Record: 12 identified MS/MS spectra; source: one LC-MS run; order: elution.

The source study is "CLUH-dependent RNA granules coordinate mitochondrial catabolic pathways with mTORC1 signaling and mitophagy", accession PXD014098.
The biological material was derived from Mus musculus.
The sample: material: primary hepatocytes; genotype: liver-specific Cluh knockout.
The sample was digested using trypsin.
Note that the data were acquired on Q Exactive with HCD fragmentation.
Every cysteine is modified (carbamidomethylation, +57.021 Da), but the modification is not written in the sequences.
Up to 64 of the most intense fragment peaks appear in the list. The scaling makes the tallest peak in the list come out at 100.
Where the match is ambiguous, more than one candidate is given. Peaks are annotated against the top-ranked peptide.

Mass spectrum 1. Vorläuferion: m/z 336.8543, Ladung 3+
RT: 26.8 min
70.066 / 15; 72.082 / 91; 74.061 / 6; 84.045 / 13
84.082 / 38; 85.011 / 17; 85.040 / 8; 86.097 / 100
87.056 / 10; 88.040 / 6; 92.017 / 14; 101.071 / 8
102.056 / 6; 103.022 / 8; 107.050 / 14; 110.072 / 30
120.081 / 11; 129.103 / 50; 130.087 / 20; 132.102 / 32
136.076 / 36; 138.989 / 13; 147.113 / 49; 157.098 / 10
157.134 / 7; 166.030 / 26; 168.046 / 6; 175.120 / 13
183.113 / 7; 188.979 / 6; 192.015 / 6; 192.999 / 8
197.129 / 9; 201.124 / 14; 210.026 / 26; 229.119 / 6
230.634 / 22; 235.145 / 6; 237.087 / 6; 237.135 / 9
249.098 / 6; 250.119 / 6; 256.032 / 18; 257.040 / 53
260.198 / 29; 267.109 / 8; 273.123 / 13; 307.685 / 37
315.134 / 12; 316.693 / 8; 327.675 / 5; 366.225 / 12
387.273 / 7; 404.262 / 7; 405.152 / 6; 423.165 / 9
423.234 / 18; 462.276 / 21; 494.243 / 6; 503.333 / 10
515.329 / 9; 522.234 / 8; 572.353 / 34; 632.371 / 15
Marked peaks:
| m/z | ion |
|---|---|
| 72.08 | imm. V |
| 74.06 | y1^2 |
| 84.05 | imm. E-H2O |
| 84.08 | imm. K-NH3 |
| 87.06 | a1 |
| 102.06 | imm. E |
| 129.10 | y1-H2O |
| 130.09 | y1-NH3 |
| 136.08 | imm. Y |
| 147.11 | y1 |
| 250.12 | a2 |
| 307.69 | y5-H2O^2 |
| 316.69 | y5^2 |
| 366.23 | y6^2 |
| 404.26 | y3 |
| 503.33 | y4 |
| 632.37 | y5 |
Candidates:
1) NYVEVTRK	95%
Monoisotopic mass: 1007.5400 Da
Protein's organism: Mus musculus

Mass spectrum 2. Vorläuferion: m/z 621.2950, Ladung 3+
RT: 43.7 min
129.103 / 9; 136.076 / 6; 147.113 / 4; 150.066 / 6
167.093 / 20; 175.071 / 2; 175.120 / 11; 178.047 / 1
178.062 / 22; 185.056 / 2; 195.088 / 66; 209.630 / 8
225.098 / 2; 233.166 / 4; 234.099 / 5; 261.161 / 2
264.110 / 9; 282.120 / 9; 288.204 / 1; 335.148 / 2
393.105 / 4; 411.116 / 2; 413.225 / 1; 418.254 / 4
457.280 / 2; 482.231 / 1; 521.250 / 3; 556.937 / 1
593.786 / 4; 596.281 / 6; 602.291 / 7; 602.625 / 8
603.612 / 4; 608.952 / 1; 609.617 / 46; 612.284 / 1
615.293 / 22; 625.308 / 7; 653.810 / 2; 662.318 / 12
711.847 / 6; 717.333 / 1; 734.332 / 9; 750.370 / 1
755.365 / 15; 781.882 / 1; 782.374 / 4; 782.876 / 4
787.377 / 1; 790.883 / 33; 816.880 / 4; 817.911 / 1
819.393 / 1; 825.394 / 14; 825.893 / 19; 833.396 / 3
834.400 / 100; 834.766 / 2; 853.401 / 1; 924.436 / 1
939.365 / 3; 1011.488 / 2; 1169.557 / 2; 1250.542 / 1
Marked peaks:
| m/z | ion |
|---|---|
| 167.09 | a2 |
| 175.12 | y1 |
| 195.09 | b2 |
| 209.63 | y3^2 |
| 225.10 | internal HS |
| 264.11 | b3-H2O |
| 282.12 | b3 |
| 335.15 | b4-H2O |
| 418.25 | y3 |
| 482.23 | b10-H2O^2 |
| 521.25 | b6-H2O |
| 593.79 | y10^2 |
| 602.29 | y16^3 |
| 602.63 | y16^3 13C |
| 615.29 | p-H2O^3 |
| 662.32 | y11^2 |
| 711.85 | y12^2 |
| 717.33 | y6-NH3 |
| 755.37 | y13^2 |
| 781.88 | y14-H2O^2 |
| 782.37 | y14-NH3^2 |
| 782.88 | y14-NH3^2 13C |
| 790.88 | y14^2 |
| 825.39 | y15-H2O^2 |
| 825.89 | y15-NH3^2 |
| 834.40 | y15^2 |
Candidates:
1) GHSASVHSFAFSNDSRR	99%
Monoisotopic mass: 1860.8616 Da
Protein's organism: Mus musculus

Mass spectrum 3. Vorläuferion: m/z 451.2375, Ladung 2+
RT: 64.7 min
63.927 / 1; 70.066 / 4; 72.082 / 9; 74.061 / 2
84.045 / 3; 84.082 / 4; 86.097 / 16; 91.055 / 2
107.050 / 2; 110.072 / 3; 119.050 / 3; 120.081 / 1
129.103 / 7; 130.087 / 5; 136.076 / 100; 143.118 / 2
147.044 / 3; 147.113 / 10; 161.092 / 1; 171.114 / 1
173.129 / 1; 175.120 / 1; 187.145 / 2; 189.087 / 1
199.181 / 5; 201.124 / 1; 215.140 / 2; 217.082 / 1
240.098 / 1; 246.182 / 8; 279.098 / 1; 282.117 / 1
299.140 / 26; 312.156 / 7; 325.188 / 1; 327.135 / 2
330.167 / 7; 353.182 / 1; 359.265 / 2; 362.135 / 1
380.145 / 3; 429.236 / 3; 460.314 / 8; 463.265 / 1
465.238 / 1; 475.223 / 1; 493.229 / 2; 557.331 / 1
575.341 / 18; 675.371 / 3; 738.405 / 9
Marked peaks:
| m/z | ion |
|---|---|
| 72.08 | imm. V |
| 74.06 | imm. T |
| 84.08 | imm. K-NH3 |
| 86.10 | imm. L/I |
| 129.10 | y1-H2O |
| 130.09 | y1-NH3 |
| 136.08 | imm. Y |
| 147.11 | y1 |
| 187.15 | internal TL-CO |
| 189.09 | internal DT-CO |
| 215.14 | internal TL |
| 217.08 | internal DT |
| 246.18 | y2 |
| 279.10 | internal YD |
| 299.14 | a2 |
| 312.16 | internal DTL-H2O |
| 327.14 | b2 |
| 330.17 | internal DTL |
| 359.27 | y3 |
| 362.14 | internal YDT-H2O |
| 380.15 | internal YDT |
| 429.24 | internal DTLV |
| 460.31 | y4 |
| 493.23 | internal YDTL |
| 557.33 | y5-H2O |
| 575.34 | y5 |
| 738.41 | y6 |
Candidates:
1) YYDTLVK	99%
Monoisotopic mass: 900.4593 Da
Protein's organism: Mus musculus

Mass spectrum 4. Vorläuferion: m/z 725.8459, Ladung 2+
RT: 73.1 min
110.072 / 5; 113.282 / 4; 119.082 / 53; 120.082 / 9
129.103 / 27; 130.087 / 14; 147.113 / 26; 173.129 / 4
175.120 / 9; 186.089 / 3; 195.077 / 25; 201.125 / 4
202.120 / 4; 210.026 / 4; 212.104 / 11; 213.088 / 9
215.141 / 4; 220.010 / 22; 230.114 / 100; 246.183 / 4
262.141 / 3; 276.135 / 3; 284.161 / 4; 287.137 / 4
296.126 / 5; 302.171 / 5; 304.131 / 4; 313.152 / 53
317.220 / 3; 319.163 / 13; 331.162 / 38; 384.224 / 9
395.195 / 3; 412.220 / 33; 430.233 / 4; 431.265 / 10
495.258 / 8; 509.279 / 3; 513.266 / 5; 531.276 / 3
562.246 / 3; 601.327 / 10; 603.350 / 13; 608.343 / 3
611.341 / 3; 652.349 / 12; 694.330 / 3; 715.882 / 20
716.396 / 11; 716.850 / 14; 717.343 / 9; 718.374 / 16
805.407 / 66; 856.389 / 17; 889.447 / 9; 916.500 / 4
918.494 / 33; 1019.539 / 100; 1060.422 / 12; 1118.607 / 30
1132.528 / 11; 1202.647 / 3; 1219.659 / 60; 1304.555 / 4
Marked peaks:
| m/z | ion |
|---|---|
| 120.08 | imm. F |
| 129.10 | y1-H2O |
| 130.09 | y1-NH3 |
| 147.11 | y1 |
| 215.14 | a2 |
| 262.14 | y2 |
| 319.16 | y3 |
| 562.25 | y5 |
| 716.85 | p-H2O^2 |
| 717.34 | p-NH3^2 |
| 889.45 | b7 |
| 1132.53 | b9 |
| 1304.56 | b11 |
Candidates:
1) EIFRDLDQDGDK	90%
Monoisotopic mass: 1449.6736 Da
Protein's organism: Mus musculus
Probable co-eluting peptide: TQTVTISDTANAVK (2+), giving b2 230.11, y2 246.18, y3 317.22, b3 331.16, b4 430.23, y4 431.27, b5 531.28, y6 603.35, y7 718.37, y8 805.41, y9 918.49, y10 1019.54, y11 1118.61, y12 1219.66

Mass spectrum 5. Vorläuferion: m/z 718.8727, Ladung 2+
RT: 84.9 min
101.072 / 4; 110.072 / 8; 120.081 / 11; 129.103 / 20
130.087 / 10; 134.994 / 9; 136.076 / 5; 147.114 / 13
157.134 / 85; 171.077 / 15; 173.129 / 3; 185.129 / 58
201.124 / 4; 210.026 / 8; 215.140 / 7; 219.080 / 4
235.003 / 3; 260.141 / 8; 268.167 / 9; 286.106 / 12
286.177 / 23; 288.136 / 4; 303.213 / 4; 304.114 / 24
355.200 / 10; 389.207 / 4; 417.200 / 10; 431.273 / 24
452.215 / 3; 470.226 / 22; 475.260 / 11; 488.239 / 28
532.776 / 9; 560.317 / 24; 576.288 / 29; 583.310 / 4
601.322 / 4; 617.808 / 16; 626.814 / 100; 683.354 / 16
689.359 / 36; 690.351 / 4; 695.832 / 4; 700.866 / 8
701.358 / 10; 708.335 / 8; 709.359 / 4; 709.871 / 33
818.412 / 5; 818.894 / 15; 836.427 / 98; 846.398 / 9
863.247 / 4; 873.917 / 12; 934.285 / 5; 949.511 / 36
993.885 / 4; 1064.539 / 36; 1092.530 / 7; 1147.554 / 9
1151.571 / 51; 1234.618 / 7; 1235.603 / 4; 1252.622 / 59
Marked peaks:
| m/z | ion |
|---|---|
| 101.07 | imm. Q |
| 120.08 | imm. F |
| 129.10 | y1-H2O |
| 130.09 | y1-NH3 |
| 147.11 | y1 |
| 157.13 | a2 |
| 185.13 | b2 |
| 215.14 | internal LT |
| 268.17 | b3-H2O |
| 286.11 | internal TSD-H2O |
| 286.18 | b3 |
| 303.21 | y2 |
| 304.11 | internal TSD |
| 355.20 | b4-H2O |
| 417.20 | internal LTSD |
| 431.27 | y3 |
| 470.23 | b5-H2O |
| 475.26 | y7^2 |
| 488.24 | b5 |
| 532.78 | y8^2 |
| 560.32 | y4 |
| 576.29 | y9^2 |
| 583.31 | b6-H2O |
| 601.32 | b6 |
| 617.81 | y10-H2O^2 |
| 626.81 | y10^2 |
| 683.35 | y11^2 |
| 689.36 | y5 |
| 709.87 | p-H2O^2 |
| 818.41 | y6-H2O |
| 836.43 | y6 |
| 949.51 | y7 |
| 1064.54 | y8 |
| 1151.57 | y9 |
| 1234.62 | y10-H2O |
| 1235.60 | y10-NH3 |
| 1252.62 | y10 |
Candidates:
1) ALTSDIFEEQRK	99%
Monoisotopic mass: 1435.7307 Da
Protein's organism: Mus musculus

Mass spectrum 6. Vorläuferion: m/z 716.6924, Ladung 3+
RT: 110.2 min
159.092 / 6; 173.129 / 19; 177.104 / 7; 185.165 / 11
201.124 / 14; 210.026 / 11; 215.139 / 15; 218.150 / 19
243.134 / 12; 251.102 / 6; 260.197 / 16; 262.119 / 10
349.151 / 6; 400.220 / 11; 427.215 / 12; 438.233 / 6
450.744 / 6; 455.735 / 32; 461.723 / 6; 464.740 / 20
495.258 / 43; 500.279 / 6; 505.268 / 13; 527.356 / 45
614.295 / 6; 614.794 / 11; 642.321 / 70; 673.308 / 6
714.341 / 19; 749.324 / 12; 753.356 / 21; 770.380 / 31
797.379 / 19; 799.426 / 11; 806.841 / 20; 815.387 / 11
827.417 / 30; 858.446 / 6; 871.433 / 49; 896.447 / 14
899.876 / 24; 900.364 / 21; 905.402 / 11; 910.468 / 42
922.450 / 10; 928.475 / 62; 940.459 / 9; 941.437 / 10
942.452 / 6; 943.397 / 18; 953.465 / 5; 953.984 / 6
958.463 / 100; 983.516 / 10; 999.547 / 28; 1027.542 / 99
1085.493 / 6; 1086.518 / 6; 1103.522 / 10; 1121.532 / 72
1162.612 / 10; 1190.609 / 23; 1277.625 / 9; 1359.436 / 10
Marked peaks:
| m/z | ion |
|---|---|
| 201.12 | y2-NH3 |
| 215.14 | a2 |
| 218.15 | y2 |
| 243.13 | b2 |
| 251.10 | internal YS |
| 262.12 | internal FGG |
| 349.15 | internal GGYA |
| 427.22 | y8-H2O^2 |
| 438.23 | y4 |
| 455.74 | b8-H2O^2 |
| 464.74 | b8^2 |
| 495.26 | y5 |
| 505.27 | b9-H2O^2 |
| 642.32 | y6 |
| 714.34 | b6 |
| 753.36 | y7-NH3 |
| 770.38 | y7 |
| 799.43 | a7 |
| 827.42 | b7 |
| 871.43 | y8 |
| 910.47 | b8-H2O |
| 928.48 | b8 |
| 940.46 | y9-H2O |
| 941.44 | y9-NH3 |
| 953.47 | y17^2 |
| 958.46 | y9 |
| 999.55 | a9 |
| 1027.54 | b9 |
| 1103.52 | y10-H2O |
| 1121.53 | y10 |
| 1162.61 | a10 |
| 1190.61 | b10 |
| 1277.63 | b11 |
Candidates:
1) IEEREGITVYSTQFGGYAK	99%
Monoisotopic mass: 2147.0535 Da
Protein's organism: Mus musculus

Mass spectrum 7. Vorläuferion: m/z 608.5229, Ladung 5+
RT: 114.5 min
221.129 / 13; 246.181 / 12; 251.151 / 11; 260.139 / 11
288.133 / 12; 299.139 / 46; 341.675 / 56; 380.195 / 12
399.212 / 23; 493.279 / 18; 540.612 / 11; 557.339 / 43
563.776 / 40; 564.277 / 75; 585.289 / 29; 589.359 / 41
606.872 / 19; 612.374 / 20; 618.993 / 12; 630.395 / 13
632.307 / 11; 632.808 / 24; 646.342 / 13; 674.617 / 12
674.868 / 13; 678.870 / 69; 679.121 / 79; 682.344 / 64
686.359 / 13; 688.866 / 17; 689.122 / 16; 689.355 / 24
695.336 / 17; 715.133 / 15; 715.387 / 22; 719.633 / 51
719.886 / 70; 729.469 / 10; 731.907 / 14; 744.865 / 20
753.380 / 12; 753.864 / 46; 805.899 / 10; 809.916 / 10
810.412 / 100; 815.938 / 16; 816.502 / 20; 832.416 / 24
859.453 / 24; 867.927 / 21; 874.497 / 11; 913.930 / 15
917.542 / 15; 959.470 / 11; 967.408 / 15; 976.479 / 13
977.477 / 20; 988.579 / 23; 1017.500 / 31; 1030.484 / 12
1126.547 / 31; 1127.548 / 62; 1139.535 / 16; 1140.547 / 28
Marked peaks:
| m/z | ion |
|---|---|
| 246.18 | y2 |
| 299.14 | a2 |
| 557.34 | y10^2 |
| 606.87 | y11^2 |
| 618.99 | y17^3 |
| 686.36 | y19^3 |
| 805.90 | b14^2 |
| 815.94 | y15^2 |
| 859.45 | y16^2 |
| 913.93 | b16^2 |
Candidates:
1) YYLRVSTVTTHSSDSEVPSRVTEVVVK	90%
Monoisotopic mass: 3037.5720 Da
Protein's organism: Mus musculus

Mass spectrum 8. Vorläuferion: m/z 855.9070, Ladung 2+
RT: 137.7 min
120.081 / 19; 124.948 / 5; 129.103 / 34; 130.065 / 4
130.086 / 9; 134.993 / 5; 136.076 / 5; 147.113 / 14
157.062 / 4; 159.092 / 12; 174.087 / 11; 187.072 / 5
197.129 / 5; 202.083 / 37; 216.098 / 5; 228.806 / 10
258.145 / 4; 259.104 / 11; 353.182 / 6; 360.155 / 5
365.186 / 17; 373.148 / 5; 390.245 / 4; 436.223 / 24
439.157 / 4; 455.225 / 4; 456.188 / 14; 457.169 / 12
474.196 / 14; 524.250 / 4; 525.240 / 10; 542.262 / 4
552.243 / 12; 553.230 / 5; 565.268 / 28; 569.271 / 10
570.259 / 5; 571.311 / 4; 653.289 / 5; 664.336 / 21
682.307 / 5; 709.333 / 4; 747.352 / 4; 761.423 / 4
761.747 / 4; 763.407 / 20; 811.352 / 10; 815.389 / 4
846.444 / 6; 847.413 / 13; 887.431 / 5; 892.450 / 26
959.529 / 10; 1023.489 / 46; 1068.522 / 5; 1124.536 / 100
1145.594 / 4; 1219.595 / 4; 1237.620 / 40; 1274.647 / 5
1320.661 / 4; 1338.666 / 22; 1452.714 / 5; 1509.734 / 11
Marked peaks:
| m/z | ion |
|---|---|
| 129.10 | y1-H2O |
| 130.09 | y1-NH3 |
| 147.11 | y1 |
| 174.09 | a2 |
| 202.08 | b2 |
| 216.10 | internal NT |
| 259.10 | b3 |
| 360.16 | internal SGNT |
| 365.19 | y3 |
| 373.15 | b4 |
| 436.22 | y4 |
| 456.19 | b5-H2O |
| 457.17 | b5-NH3 |
| 474.20 | b5 |
| 565.27 | y5 |
| 569.27 | b6-H2O |
| 570.26 | b6-NH3 |
| 664.34 | y6 |
| 763.41 | y7 |
| 892.45 | y8 |
| 1023.49 | y9 |
| 1124.54 | y10 |
| 1237.62 | y11 |
| 1320.66 | y12-H2O |
| 1338.67 | y12 |
| 1452.71 | y13 |
| 1509.73 | y14 |
Candidates:
1) NSGNTLTMEVVEASMK	99%
Monoisotopic mass: 1709.7964 Da

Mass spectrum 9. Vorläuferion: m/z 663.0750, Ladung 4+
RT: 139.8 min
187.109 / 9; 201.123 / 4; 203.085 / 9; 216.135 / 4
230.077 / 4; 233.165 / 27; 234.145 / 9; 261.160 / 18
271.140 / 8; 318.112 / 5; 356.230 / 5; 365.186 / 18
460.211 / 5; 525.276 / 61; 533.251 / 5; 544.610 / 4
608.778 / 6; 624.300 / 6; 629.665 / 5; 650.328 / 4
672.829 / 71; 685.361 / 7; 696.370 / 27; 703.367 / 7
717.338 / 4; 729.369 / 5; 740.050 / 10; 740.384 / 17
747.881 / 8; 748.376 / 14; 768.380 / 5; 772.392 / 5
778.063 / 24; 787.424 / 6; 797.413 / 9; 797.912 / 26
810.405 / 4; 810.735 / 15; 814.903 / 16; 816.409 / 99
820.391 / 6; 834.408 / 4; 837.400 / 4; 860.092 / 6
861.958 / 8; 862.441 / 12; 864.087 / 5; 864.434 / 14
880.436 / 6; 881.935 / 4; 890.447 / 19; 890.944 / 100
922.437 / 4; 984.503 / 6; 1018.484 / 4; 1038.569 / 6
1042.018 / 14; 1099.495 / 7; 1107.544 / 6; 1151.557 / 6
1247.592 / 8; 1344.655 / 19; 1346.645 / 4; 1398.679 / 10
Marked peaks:
| m/z | ion |
|---|---|
| 203.09 | b2 |
| 216.14 | y2-H2O |
| 234.15 | y2 |
| 318.11 | b3 |
| 365.19 | y3 |
| 460.21 | b8^2 |
| 525.28 | y9^2 |
| 544.61 | y15^3 |
| 629.67 | y17^3 |
| 696.37 | y19^3 |
| 703.37 | y13^2 |
| 740.05 | y20^3 |
| 740.38 | y20^3 13C |
| 778.06 | y21^3 |
| 816.41 | y15^2 |
| 860.09 | y23^3 |
| 1018.48 | b9 |
Candidates:
1) AMDNMTVRVPEAVADVRQSVDMSK	99%
Monoisotopic mass: 2648.2720 Da
Protein's organism: Mus musculus

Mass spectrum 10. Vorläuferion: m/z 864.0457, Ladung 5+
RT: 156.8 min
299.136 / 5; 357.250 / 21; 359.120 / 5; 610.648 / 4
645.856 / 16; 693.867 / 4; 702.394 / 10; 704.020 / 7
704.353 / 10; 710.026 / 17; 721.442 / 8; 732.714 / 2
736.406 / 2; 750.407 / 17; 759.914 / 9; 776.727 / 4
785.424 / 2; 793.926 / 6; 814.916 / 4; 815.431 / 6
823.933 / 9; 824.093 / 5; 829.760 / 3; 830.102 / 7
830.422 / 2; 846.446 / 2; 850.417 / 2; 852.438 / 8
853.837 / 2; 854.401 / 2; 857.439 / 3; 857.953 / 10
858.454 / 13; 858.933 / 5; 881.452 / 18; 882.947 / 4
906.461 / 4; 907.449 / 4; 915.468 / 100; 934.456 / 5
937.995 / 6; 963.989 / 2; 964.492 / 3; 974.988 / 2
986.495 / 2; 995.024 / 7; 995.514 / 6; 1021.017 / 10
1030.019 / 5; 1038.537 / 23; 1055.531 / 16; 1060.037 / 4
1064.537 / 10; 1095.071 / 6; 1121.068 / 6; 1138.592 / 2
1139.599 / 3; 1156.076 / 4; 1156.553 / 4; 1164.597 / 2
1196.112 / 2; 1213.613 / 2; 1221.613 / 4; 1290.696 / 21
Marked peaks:
| m/z | ion |
|---|---|
| 299.14 | internal PNS |
| 357.25 | y3 |
| 359.12 | internal DQD |
| 610.65 | b17^3 |
| 645.86 | y11^2 |
| 693.87 | b13^2 |
| 702.39 | y12^2 |
| 710.03 | b20^3 |
| 721.44 | y6 |
| 750.41 | b14^2 |
| 759.91 | y13^2 |
| 776.73 | b22^3 |
| 785.42 | b15-NH3^2 |
| 793.93 | b15^2 |
| 815.43 | y14-NH3^2 |
| 823.93 | y14^2 |
| 829.76 | y22^3 |
| 830.10 | y22^3 13C |
| 852.44 | b24^3 |
| 857.95 | b16^2 |
| 858.45 | b16^2 13C |
| 881.45 | y15^2 |
| 906.46 | b17-H2O^2 |
| 915.47 | b17^2 |
| 938.00 | y16^2 |
| 963.99 | b18^2 |
| 964.49 | b18^2 13C |
| 986.50 | y17-NH3^2 |
| 995.02 | y17^2 |
| 1021.02 | b19^2 |
| 1030.02 | y18-NH3^2 |
| 1038.54 | y18^2 |
| 1055.53 | b20-H2O^2 |
| 1064.54 | b20^2 |
| 1095.07 | y19^2 |
| 1121.07 | b21^2 |
| 1138.59 | y20^2 |
| 1156.08 | b22-NH3^2 |
| 1164.60 | b22^2 |
| 1221.61 | b23^2 |
| 1290.70 | y11 |
Candidates:
1) IAAGDRLRGQYQGLSQDPNSLSNLDQDLPNNMIHQVPIK	90%
Monoisotopic mass: 4315.1768 Da
Protein's organism: Mus musculus

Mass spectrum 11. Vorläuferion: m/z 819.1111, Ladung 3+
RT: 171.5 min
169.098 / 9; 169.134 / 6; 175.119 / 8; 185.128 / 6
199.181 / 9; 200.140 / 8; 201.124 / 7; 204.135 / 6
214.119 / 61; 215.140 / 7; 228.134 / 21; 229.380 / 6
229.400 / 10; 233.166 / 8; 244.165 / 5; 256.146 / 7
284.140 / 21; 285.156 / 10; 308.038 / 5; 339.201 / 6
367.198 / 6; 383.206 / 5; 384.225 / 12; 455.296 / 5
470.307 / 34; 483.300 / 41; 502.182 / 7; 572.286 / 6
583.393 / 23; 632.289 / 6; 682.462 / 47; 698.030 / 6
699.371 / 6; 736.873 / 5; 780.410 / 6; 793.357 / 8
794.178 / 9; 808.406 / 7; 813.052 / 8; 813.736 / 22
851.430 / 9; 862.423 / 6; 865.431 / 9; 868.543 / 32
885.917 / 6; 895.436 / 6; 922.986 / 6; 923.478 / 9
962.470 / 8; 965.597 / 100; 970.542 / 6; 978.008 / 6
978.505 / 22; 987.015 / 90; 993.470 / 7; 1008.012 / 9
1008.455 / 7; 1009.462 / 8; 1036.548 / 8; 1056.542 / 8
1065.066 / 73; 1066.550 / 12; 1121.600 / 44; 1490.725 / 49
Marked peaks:
| m/z | ion |
|---|---|
| 175.12 | y1 |
| 200.14 | internal NL-CO |
| 214.12 | b2 |
| 228.13 | internal NL |
| 256.15 | internal PW-CO |
| 284.14 | internal PW |
| 285.16 | internal NLG |
| 367.20 | b4-NH3 |
| 383.21 | internal PWV |
| 384.23 | b4 |
| 455.30 | a5 |
| 470.31 | y4 |
| 483.30 | b5 |
| 583.39 | y5 |
| 682.46 | y6 |
| 868.54 | y7 |
| 922.99 | y15^2 |
| 965.60 | y8 |
| 978.01 | y17-H2O^2 |
| 978.51 | y17-NH3^2 |
| 987.02 | y17^2 |
| 1036.55 | y18^2 |
| 1056.54 | y19-NH3^2 |
| 1065.07 | y19^2 |
| 1121.60 | y20^2 |
| 1490.73 | b14 |
Candidates:
1) VNLGVGAYRTDESQPWVLPVVR	99%
Monoisotopic mass: 2454.3019 Da
Protein's organism: Mus musculus

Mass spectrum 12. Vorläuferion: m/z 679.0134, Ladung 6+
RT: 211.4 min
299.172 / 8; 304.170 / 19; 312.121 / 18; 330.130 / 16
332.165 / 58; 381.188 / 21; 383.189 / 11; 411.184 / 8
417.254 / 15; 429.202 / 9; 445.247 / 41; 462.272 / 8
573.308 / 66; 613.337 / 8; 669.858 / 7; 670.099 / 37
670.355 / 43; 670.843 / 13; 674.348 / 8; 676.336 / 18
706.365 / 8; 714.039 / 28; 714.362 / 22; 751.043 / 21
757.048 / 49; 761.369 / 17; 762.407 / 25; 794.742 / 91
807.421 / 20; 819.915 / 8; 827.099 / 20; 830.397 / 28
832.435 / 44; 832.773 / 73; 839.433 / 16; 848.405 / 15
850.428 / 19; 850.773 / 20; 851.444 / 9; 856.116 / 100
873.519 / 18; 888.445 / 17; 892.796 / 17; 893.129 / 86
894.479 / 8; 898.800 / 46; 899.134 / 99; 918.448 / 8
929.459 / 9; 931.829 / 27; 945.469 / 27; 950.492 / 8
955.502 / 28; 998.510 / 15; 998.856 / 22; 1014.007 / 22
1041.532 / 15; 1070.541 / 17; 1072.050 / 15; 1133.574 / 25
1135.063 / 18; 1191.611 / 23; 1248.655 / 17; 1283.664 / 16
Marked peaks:
| m/z | ion |
|---|---|
| 299.17 | internal AVQ |
| 304.17 | a3 |
| 312.12 | internal EEA-H2O |
| 330.13 | internal EEA |
| 332.17 | b3 |
| 417.25 | a4 |
| 429.20 | internal VEEA |
| 445.25 | b4 |
| 573.31 | b5 |
| 676.34 | y17^3 |
| 714.04 | y18^3 |
| 757.05 | y19^3 |
| 761.37 | b7 |
| 762.41 | y13^2 |
| 794.74 | y20^3 |
| 819.92 | y14^2 |
| 830.40 | b8-H2O |
| 832.44 | y21^3 |
| 832.77 | y21^3 13C |
| 848.41 | b8 |
| 856.12 | y22^3 |
| 888.45 | y15^2 |
| 898.80 | y23^3 |
| 899.13 | y23^3 13C |
| 929.46 | b9-H2O |
| 931.83 | y24^3 |
| 945.47 | y16^2 |
| 955.50 | y25^3 |
| 998.51 | y26^3 |
| 1014.01 | y17^2 |
| 1041.53 | y27^3 |
| 1070.54 | y18^2 |
| 1135.06 | y19^2 |
| 1191.61 | y20^2 |
| 1283.66 | y22^2 |
Candidates:
1) M[+15.9949]ALIQMGSVEEAVQALIELHNHDLGENHHLRVSFSK	99%
Monoisotopic mass: 4068.0310 Da
Protein's organism: Mus musculus